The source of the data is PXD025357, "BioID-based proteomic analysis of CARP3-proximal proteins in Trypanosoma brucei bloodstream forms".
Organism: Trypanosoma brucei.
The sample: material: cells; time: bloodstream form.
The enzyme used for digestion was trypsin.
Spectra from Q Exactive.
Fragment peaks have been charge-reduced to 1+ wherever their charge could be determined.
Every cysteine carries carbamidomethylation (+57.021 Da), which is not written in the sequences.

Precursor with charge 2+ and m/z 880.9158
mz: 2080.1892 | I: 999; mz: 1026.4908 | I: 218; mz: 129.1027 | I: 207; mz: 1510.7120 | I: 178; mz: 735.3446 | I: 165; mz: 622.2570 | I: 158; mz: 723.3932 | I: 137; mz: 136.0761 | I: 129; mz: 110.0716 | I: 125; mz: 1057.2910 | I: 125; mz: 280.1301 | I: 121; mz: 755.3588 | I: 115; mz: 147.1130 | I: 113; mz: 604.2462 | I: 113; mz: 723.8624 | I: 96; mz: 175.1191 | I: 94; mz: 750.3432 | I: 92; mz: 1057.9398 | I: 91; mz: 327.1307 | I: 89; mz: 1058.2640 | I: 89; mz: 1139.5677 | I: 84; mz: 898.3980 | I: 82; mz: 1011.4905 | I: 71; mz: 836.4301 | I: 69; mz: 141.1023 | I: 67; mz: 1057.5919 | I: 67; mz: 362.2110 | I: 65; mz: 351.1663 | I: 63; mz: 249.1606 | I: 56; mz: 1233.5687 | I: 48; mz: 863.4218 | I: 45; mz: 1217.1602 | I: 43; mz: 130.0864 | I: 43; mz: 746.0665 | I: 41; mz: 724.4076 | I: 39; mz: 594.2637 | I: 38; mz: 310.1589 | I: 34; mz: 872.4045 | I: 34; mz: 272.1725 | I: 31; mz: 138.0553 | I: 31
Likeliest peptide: [Gln->pyro-Glu]-QNTASHIYINCDTLK (probable)
Chemical formula: C75H117N21O26S
Theoretical neutral mass: 1759.8199 Da
Explained intensity: 40%
Cleavages seen: 6 of 14
Source protein: Retrotransposon hot spot (RHS) protein, putative (3B10.5, Q584N8)
Position in protein: 452-466
Peak assignments:
mz: 2080.1892 | I: 999 | annotation: ?; mz: 1026.4908 | I: 218 | annotation: y(8); mz: 129.1027 | I: 207 | annotation: y(1)-H2O; mz: 1510.7120 | I: 178 | annotation: ?; mz: 735.3446 | I: 165 | annotation: b(7); mz: 622.2570 | I: 158 | annotation: b(6); mz: 723.3932 | I: 137 | annotation: ?; mz: 136.0761 | I: 129 | annotation: Imm-Y; mz: 110.0716 | I: 125 | annotation: Imm-H; mz: 1057.2910 | I: 125 | annotation: ?; mz: 280.1301 | I: 121 | annotation: ?; mz: 755.3588 | I: 115 | annotation: ?; mz: 147.1130 | I: 113 | annotation: y(1); mz: 604.2462 | I: 113 | annotation: b(6)-H2O; mz: 723.8624 | I: 96 | annotation: ?; mz: 175.1191 | I: 94 | annotation: ?; mz: 750.3432 | I: 92 | annotation: y(6); mz: 1057.9398 | I: 91 | annotation: ?; mz: 327.1307 | I: 89 | annotation: b(3); mz: 1058.2640 | I: 89 | annotation: ?; mz: 1139.5677 | I: 84 | annotation: y(9); mz: 898.3980 | I: 82 | annotation: b(8); mz: 1011.4905 | I: 71 | annotation: b(9); mz: 836.4301 | I: 69 | annotation: ?; mz: 141.1023 | I: 67 | annotation: ?; mz: 1057.5919 | I: 67 | annotation: ?; mz: 362.2110 | I: 65 | annotation: ?; mz: 351.1663 | I: 63 | annotation: ?; mz: 249.1606 | I: 56 | annotation: ?; mz: 1233.5687 | I: 48 | annotation: ?; mz: 863.4218 | I: 45 | annotation: y(7); mz: 1217.1602 | I: 43 | annotation: ?; mz: 130.0864 | I: 43 | annotation: y(1)-NH3; mz: 746.0665 | I: 41 | annotation: ?; mz: 724.4076 | I: 39 | annotation: ?; mz: 594.2637 | I: 38 | annotation: a(6); mz: 310.1589 | I: 34 | annotation: ?; mz: 872.4045 | I: 34 | annotation: parent-NH3^2+; mz: 272.1725 | I: 31 | annotation: ?; mz: 138.0553 | I: 31 | annotation: ?